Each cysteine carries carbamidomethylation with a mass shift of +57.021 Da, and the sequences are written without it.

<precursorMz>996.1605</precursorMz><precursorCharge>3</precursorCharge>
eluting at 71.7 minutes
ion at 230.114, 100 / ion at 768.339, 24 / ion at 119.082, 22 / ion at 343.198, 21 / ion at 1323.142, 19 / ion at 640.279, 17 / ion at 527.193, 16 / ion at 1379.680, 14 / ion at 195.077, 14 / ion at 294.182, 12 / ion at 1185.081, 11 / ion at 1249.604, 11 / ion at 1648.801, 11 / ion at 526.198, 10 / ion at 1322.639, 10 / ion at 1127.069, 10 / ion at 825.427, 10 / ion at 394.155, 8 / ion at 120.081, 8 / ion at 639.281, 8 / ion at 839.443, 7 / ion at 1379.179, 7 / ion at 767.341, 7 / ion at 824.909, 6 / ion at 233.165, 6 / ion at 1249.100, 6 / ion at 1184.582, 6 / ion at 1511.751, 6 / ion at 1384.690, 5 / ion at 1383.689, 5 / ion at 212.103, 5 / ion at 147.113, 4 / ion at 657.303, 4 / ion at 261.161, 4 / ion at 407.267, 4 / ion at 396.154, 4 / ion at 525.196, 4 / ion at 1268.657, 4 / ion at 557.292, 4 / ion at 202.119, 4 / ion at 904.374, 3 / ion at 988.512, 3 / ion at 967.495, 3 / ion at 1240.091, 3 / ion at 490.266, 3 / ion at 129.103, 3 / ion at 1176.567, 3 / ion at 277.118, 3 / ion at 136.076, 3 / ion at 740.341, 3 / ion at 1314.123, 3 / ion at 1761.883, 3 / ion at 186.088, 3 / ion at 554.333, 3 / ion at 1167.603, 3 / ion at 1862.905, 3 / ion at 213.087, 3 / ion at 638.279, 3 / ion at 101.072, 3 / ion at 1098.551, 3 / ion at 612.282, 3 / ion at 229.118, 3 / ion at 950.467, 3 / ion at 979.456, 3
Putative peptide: TQIFEDGGYLTIHQDTSLQGNNFIFK
Reliability: 0.99
Other contenders: none close
PTMs: none; Monoisotopic mass: 2985.4509 Da; Matched intensity: 67%; Cleavages seen: 19 of 25; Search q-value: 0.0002; Observed mass: 2985.460 Da; Residues the ladder does not order: T1-Q2, G8-Y9, L10-T11, S17-L18, G20-N22
Matched peaks: 230.114 b2 | 343.198 b3 | 1323.142 y23++ isotope | 1379.680 y24++ isotope | 294.182 y2 | 1185.081 y21++ isotope | 1249.604 y22++ isotope | 1648.801 y14 | 1322.639 y23++ | 1127.069 y20++ | 120.081 imm F | 839.443 y7 | 1379.179 y24++ | 824.909 y14++ | 233.165 int(IF-CO) | 1249.100 y22++ | 1184.582 y21++ | 1511.751 y13 | 1384.690 y12 isotope | 1383.689 y12 | 212.103 b2-H2O | 147.113 y1 | 261.161 int(IF) | 407.267 y3 | 1268.657 y11 | 202.119 a2 | 988.512 y17++ | 967.495 y8 | 1240.091 y22-H2O++ | 490.266 b4 | 129.103 y1-H2O | 277.118 int(FE) | 136.076 imm Y | 1314.123 y23-NH3++ | 1761.883 y15 | 186.088 int(QG) | 554.333 y4 | 1167.603 y10 | 213.087 b2-NH3 | 101.072 imm Q | 1098.551 y19++ | 950.467 y8-NH3

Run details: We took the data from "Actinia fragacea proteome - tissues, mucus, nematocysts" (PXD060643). Species of origin: Actinia fragacea. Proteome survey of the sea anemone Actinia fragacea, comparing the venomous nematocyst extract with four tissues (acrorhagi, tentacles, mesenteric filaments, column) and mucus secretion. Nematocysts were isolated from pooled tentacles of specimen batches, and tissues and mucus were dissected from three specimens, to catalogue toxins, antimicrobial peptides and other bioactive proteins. Proteolysis was carried out with trypsin. Instrument: Q Exactive HF, HCD.